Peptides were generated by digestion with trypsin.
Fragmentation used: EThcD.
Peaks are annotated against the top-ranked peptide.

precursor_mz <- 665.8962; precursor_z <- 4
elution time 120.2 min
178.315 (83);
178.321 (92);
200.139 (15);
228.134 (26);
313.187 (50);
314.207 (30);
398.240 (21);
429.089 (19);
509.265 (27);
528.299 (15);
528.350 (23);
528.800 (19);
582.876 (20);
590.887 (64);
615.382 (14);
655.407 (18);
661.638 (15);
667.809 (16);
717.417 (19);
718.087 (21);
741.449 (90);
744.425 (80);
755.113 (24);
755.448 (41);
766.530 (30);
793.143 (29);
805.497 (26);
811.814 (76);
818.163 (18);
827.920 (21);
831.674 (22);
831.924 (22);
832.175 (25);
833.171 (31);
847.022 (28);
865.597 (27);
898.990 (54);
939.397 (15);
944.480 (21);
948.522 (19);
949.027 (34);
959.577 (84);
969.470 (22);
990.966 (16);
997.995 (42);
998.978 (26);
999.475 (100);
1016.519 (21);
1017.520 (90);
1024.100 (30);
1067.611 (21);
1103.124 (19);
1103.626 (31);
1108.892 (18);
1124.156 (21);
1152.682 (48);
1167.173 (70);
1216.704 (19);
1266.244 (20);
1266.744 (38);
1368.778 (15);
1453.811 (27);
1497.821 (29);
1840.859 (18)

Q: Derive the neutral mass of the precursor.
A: Take the m/z, subtract 1.00728, multiply what remains by 4, and you get 2659.556 Da.

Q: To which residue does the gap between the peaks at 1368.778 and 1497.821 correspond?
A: The gap amounts to 129.043; the matching residue is glutamate (E) at residue mass 129.043.

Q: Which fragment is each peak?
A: y(11) 2+ (590.89); y(12) 2+ +E (655.41); y(14) 2+ +TA (741.45); y(15) 2+ +K (805.50); y(20) 3+ (717.42); y(21) 3+ +L (755.11); y(23) 3+ +GL (811.81); z(7) (766.53); z(8) +V (865.60); z(11) 2+ +GLE (582.88); z(16) 2+ (847.02); z(18) 2+ +QP (959.58); z(19) 2+ +E (1024.10); z(20) 2+ +S (1067.61); z(21) 2+ +L (1124.16); b(2) +NL (228.13); b(4) +GL (398.24); c(5) (528.35); c(6) +S (615.38); c(7) +E (744.43); c(13) (1368.78); c(14) +E (1497.82); c(17) 2+ +GLE (898.99); c(18) 2+ +V (948.52); c(21) 2+ +VPL (1103.12); c(22) 2+ +K (1167.17); c(23) 2+ +V (1216.70); c(24) 2+ +V (1266.24); a(2) (200.14); precursor-NH3 4+ (661.64); internal LLS (314.21); y(21) 3+ M+1 (755.45); c(18) 2+ M+1 (949.03); c(21) 2+ M+1 (1103.63); c(24) 2+ M+1 (1266.74)

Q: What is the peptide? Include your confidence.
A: NLGLLSEQPVKTAEGLEVVPLKVVK [99%]

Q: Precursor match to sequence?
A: Computed m/z 665.8954, giving +1.2 ppm error.

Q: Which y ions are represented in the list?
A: y11, y12, y14, y15, y20, y21 and y23.

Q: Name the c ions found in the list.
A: c5, c6, c7, c13, c14, c17, c18, c21, c22, c23 and c24.

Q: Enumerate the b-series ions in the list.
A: b2 and b4.